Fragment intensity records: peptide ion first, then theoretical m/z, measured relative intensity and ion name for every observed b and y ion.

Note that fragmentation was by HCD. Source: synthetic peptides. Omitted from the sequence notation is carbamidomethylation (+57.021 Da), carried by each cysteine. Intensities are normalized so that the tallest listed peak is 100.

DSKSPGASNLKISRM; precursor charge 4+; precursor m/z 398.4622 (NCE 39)
- m=150.058 i=10 y1
- m=203.066 i=6 b2
- m=306.159 i=6 y2
- m=317.689 i=9 y5²⁺
- m=331.161 i=13 b3
- m=374.231 i=6 y6²⁺
- m=391.885 i=3 y11³⁺
- m=393.191 i=50 y3
- m=418.193 i=46 b4
- m=431.252 i=9 y7²⁺
- m=474.768 i=21 y8²⁺
- m=506.276 i=100 y4
- m=510.287 i=13 y9²⁺
- m=538.798 i=19 y10²⁺
- m=572.267 i=4 b6
- m=587.324 i=15 y11²⁺
- m=630.840 i=4 y12²⁺
- m=634.370 i=82 y5
- m=747.455 i=28 y6
- m=861.497 i=12 y7
- m=948.530 i=12 y8
- m=1076.588 i=8 y10

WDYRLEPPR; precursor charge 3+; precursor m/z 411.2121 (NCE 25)
- m=175.119 i=3 y1
- m=185.116 i=2 y3²⁺
- m=272.172 i=2 y2
- m=302.114 i=1 b2
- m=369.224 i=21 y3
- m=384.230 i=2 y6²⁺
- m=465.761 i=55 y7²⁺
- m=498.267 i=2 y4
- m=523.275 i=100 y8²⁺
- m=611.351 i=2 y5

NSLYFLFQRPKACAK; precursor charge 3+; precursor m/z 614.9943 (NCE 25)
- m=147.113 i=1 y1
- m=202.082 i=18 b2
- m=315.166 i=18 b3
- m=478.230 i=3 b4
- m=479.766 i=2 y8²⁺
- m=553.300 i=9 y9²⁺
- m=577.313 i=8 y5
- m=609.842 i=15 y10²⁺
- m=674.365 i=4 y6
- m=683.377 i=45 y11²⁺
- m=764.908 i=100 y12²⁺
- m=821.450 i=44 y13²⁺
- m=864.966 i=10 y14²⁺

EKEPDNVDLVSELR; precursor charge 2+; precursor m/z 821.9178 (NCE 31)
- m=175.119 i=10 y1
- m=258.145 i=15 b2
- m=288.203 i=9 y2
- m=387.187 i=59 b3
- m=417.246 i=3 y3
- m=504.278 i=27 y4
- m=599.267 i=3 b5
- m=603.346 i=17 y5
- m=628.828 i=19 y11²⁺
- m=693.349 i=1 y12²⁺
- m=716.430 i=26 y6
- m=757.396 i=5 y13²⁺
- m=812.378 i=1 b7
- m=831.457 i=41 y7
- m=930.525 i=12 y8
- m=1044.568 i=23 y9
- m=1159.595 i=9 y10
- m=1256.648 i=100 y11
- m=1385.691 i=10 y12

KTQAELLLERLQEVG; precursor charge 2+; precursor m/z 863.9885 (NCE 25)
- m=175.108 i=3 y2
- m=230.150 i=6 b2
- m=304.150 i=2 y3
- m=358.208 i=3 b3
- m=429.246 i=4 b4
- m=432.209 i=5 y4
- m=545.293 i=2 y5
- m=558.288 i=11 b5
- m=591.846 i=2 b10²⁺
- m=648.388 i=4 b11²⁺
- m=671.372 i=14 b6
- m=701.394 i=11 y6
- m=712.417 i=31 b12²⁺
- m=749.417 i=2 y13²⁺
- m=776.938 i=60 b13²⁺
- m=784.456 i=15 b7
- m=799.941 i=2 y14²⁺
- m=826.473 i=100 b14²⁺
- m=830.437 i=16 y7
- m=897.540 i=10 b8
- m=943.521 i=20 y8
- m=1026.583 i=6 b9
- m=1056.605 i=15 y9
- m=1169.689 i=10 y10
- m=1182.684 i=2 b10
- m=1295.768 i=6 b11
- m=1298.731 i=7 y11
- m=1369.769 i=5 y12
- m=1497.827 i=2 y13

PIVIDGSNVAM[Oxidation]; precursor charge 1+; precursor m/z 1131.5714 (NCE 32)
- m=166.053 i=7 y1
- m=211.144 i=49 b2
- m=237.090 i=20 y2
- m=310.213 i=100 b3
- m=336.159 i=7 y3
- m=423.297 i=24 b4
- m=537.234 i=7 y5
- m=538.324 i=21 b5
- m=594.255 i=8 y6
- m=595.345 i=6 b6
- m=682.377 i=8 b7
- m=709.282 i=22 y7
- m=796.420 i=21 b8
- m=822.366 i=30 y8
- m=895.488 i=30 b9
- m=966.525 i=11 b10

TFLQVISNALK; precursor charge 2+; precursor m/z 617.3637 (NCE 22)
- m=147.113 i=17 y1
- m=249.123 i=83 b2
- m=260.197 i=10 y2
- m=331.234 i=7 y3
- m=362.207 i=40 b3
- m=436.764 i=7 y8²⁺
- m=445.277 i=13 y4
- m=490.266 i=33 b4
- m=493.306 i=70 y9²⁺
- m=532.309 i=53 y5
- m=566.840 i=7 y10²⁺
- m=589.334 i=53 b5
- m=645.393 i=100 y6
- m=702.419 i=20 b6
- m=744.461 i=80 y7
- m=789.451 i=7 b7
- m=872.520 i=77 y8
- m=974.531 i=10 b9
- m=985.604 i=70 y9
- m=1087.615 i=13 b10

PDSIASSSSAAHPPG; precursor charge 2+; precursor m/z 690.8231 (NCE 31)
- m=173.092 i=13 y2
- m=213.087 i=26 b2
- m=270.145 i=100 y3
- m=300.119 i=50 b3
- m=407.204 i=9 y4
- m=413.203 i=17 b4
- m=478.241 i=3 y5
- m=484.240 i=12 b5
- m=549.278 i=3 y6
- m=556.254 i=8 b12²⁺
- m=571.272 i=5 b6
- m=604.781 i=3 b13²⁺
- m=636.310 i=6 y7
- m=658.304 i=1 b7
- m=723.342 i=10 y8
- m=810.374 i=18 y9
- m=897.406 i=43 y10
- m=903.405 i=1 b10
- m=968.443 i=54 y11
- m=974.443 i=5 b11
- m=1081.527 i=6 y12
- m=1111.501 i=22 b12
- m=1168.559 i=12 y13
- m=1283.586 i=7 y14

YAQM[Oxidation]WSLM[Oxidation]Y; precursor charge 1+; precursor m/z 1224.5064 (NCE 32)
- m=235.108 i=11 b2
- m=329.117 i=54 y2
- m=363.166 i=87 b3
- m=442.201 i=23 y3
- m=510.202 i=100 b4
- m=696.281 i=26 b5
- m=715.312 i=24 y5
- m=783.313 i=18 b6
- m=896.397 i=13 b7

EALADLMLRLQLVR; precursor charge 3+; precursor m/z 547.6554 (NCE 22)
- m=201.087 i=8 b2
- m=314.171 i=5 b3
- m=387.271 i=3 y3
- m=392.761 i=13 y6²⁺
- m=449.303 i=17 y7²⁺
- m=514.823 i=38 y8²⁺
- m=515.330 i=22 y4
- m=571.366 i=42 y9²⁺
- m=628.414 i=2 y5
- m=628.879 i=100 y10²⁺
- m=664.398 i=81 y11²⁺
- m=720.940 i=34 y12²⁺
- m=756.458 i=4 y13²⁺

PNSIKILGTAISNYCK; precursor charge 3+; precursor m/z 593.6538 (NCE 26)
- m=147.113 i=10 y1
- m=212.103 i=22 b2
- m=299.135 i=6 b3
- m=307.143 i=10 y2
- m=327.203 i=4 b6²⁺
- m=383.745 i=8 b7²⁺
- m=392.687 i=6 y6²⁺
- m=412.219 i=4 b4
- m=462.779 i=4 b9²⁺
- m=470.207 i=8 y3
- m=498.298 i=16 b10²⁺
- m=540.314 i=2 b5
- m=584.250 i=12 y4
- m=653.398 i=8 b6
- m=671.282 i=100 y5
- m=684.371 i=6 y12²⁺
- m=766.482 i=4 b7
- m=841.451 i=27 y15²⁺
- m=855.403 i=22 y7
- m=924.551 i=8 b9
- m=956.451 i=8 y8
- m=995.588 i=20 b10
- m=1013.472 i=27 y9
- m=1126.556 i=12 y10

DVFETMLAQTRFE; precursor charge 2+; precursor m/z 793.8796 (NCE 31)
- m=148.060 i=16 y1
- m=215.103 i=30 b2
- m=295.129 i=20 y2
- m=362.171 i=22 b3
- m=376.190 i=5 y6²⁺
- m=451.230 i=19 y3
- m=491.214 i=16 b4
- m=552.278 i=37 y4
- m=592.261 i=14 b5
- m=680.336 i=46 y5
- m=723.302 i=6 b6
- m=751.373 i=100 y6
- m=864.457 i=70 y7
- m=995.498 i=45 y8
- m=1096.546 i=57 y9
- m=1225.588 i=28 y10
- m=1292.630 i=12 b11
- m=1372.657 i=11 y11

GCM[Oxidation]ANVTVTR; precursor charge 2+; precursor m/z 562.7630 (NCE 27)
- m=175.119 i=21 y1
- m=218.059 i=58 b2
- m=276.167 i=42 y2
- m=365.095 i=18 b3
- m=375.235 i=17 y3
- m=436.132 i=13 b4
- m=454.237 i=43 y8²⁺
- m=476.283 i=99 y4
- m=534.252 i=14 y9²⁺
- m=575.351 i=42 y5
- m=649.243 i=20 b6
- m=689.394 i=64 y6
- m=760.431 i=98 y7
- m=907.467 i=100 y8

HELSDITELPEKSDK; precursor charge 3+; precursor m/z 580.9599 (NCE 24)
- m=147.113 i=6 y1
- m=239.137 i=2 y4²⁺
- m=267.109 i=11 b2
- m=348.172 i=3 b6²⁺
- m=349.172 i=3 y3
- m=352.185 i=28 y6²⁺
- m=380.193 i=3 b3
- m=398.695 i=12 b7²⁺
- m=408.727 i=20 y7²⁺
- m=463.217 i=6 b8²⁺
- m=473.248 i=3 y8²⁺
- m=477.267 i=4 y4
- m=519.759 i=6 b9²⁺
- m=523.772 i=10 y9²⁺
- m=580.314 i=17 y10²⁺
- m=582.252 i=20 b5
- m=606.309 i=3 y5
- m=681.343 i=4 y12²⁺
- m=695.336 i=25 b6
- m=703.362 i=100 y6
- m=737.885 i=16 y13²⁺
- m=796.384 i=10 b7
- m=797.883 i=13 b14²⁺
- m=802.407 i=13 y14²⁺
- m=816.446 i=15 y7
- m=925.426 i=52 b8
- m=945.489 i=13 y8
- m=1038.510 i=13 b9
- m=1046.536 i=6 y9